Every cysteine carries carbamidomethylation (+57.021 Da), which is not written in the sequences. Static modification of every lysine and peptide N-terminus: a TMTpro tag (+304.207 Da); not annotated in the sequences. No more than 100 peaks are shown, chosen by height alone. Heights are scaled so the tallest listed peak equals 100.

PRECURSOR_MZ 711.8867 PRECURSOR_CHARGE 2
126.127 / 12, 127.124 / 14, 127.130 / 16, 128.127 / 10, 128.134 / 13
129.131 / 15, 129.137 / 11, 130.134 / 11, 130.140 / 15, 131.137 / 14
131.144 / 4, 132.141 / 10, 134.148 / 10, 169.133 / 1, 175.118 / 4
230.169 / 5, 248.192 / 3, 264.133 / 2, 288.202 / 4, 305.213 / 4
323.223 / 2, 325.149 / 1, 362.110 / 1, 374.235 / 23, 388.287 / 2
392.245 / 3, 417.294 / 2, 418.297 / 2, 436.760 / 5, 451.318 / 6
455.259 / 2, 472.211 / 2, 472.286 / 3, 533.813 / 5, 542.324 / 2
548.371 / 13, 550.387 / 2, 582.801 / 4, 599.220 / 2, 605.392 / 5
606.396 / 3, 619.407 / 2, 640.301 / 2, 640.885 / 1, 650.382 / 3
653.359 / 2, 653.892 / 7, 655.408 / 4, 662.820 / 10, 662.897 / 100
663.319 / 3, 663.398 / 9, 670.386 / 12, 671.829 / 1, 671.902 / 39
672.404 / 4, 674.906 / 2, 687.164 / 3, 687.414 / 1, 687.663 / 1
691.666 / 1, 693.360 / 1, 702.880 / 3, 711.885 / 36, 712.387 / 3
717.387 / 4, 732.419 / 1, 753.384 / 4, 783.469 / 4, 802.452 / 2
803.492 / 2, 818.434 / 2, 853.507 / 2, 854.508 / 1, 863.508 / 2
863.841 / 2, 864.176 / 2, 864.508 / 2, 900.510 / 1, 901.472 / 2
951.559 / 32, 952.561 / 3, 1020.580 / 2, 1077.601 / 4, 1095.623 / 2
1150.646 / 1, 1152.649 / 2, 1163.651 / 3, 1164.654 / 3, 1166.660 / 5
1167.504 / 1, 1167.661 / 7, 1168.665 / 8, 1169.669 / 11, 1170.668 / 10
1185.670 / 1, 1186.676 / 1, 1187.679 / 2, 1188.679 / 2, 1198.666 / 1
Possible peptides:
  S(+79.97)PALPTPLSR (98%)
Modifications: phosphorylation on S1
Chemical formula: C54[13C]7H105N14[15N]2O20P
Error: -1.1 ppm
Matched intensity: 60%
Cleavages seen: 5 of 9
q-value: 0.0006
Stretches of unproven order: P2-A3, P5-T6, P7-S9
Peaks accounted for: 126.127 reporter ion | 127.124 reporter ion | 127.130 reporter ion | 128.127 reporter ion | 128.134 reporter ion | 129.131 reporter ion | 129.137 reporter ion | 130.134 reporter ion | 130.140 reporter ion | 131.137 reporter ion | 131.144 reporter ion | 132.141 reporter ion | 134.148 reporter ion | 175.118 y1+ | 305.213 cleaved tag | 455.259 y4-NH3+ | 472.211 b1+ | 472.286 y4+ | 542.324 b3-H3PO4+ | 640.301 b3+ | 653.359 y6-NH3+ | 655.408 b4-H3PO4+ | 662.897 precursor-H3PO4++ | 663.398 precursor-H3PO4++ isotope | 670.386 y6+ | 702.880 precursor-H2O++ | 711.885 precursor++ | 712.387 precursor++ isotope | 753.384 b4+ | 783.469 y7+ | 853.507 b6-H3PO4+ | 854.508 b6-H3PO4+ isotope | 951.559 y9+ | 952.561 y9+ isotope

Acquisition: Sample conditions: fraction: 1. Digestion was done with trypsin. Fragmentation used: HCD.